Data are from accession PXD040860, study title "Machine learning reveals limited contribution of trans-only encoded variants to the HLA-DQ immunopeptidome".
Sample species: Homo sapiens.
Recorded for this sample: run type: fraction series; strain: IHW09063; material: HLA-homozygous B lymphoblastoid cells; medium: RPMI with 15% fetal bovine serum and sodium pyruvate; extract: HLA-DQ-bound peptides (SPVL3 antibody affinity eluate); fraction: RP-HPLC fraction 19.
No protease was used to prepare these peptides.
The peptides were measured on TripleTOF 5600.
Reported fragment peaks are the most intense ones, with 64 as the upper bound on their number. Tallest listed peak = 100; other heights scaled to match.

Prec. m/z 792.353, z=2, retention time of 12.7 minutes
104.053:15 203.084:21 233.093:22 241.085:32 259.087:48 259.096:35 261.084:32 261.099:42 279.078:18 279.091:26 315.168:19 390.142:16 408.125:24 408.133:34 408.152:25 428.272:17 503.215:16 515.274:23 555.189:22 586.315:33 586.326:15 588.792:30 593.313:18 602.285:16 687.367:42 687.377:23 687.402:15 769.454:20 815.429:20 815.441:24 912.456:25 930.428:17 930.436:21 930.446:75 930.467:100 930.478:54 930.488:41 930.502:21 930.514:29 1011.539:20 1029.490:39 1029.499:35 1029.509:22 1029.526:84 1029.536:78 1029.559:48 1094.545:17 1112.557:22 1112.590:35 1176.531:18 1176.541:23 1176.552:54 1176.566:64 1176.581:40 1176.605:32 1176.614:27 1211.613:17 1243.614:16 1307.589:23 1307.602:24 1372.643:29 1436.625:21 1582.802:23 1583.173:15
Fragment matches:
104.053: immonium M
259.096: y2-H2O
315.168: b3
390.142: y3-H2O
408.125: M[Oxidation]ME internal
408.152: y3
515.274: b5
555.189: y4
586.315: b6
588.792: b11²⁺
687.367: b7
815.429: b8
912.456: b9-H2O
930.446: b9
1011.539: b10-H2O
1029.526: b10
1112.557: b11-CH4SO
1176.552: b11
1243.614: b12-CH4SO
1307.602: b12
1372.643: b13-CH4SO
1436.625: b13
Candidates, best first:
* KGEISATQDVM[Oxidation]MEE | 98%
Modifications: oxidation on M11 | Chemical formula: C63H106N16O27S2 | Calculated monoisotopic mass: 1582.6855 Da | Matched intensity: 35% | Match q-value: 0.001 | Neutral mass: 1582.691 Da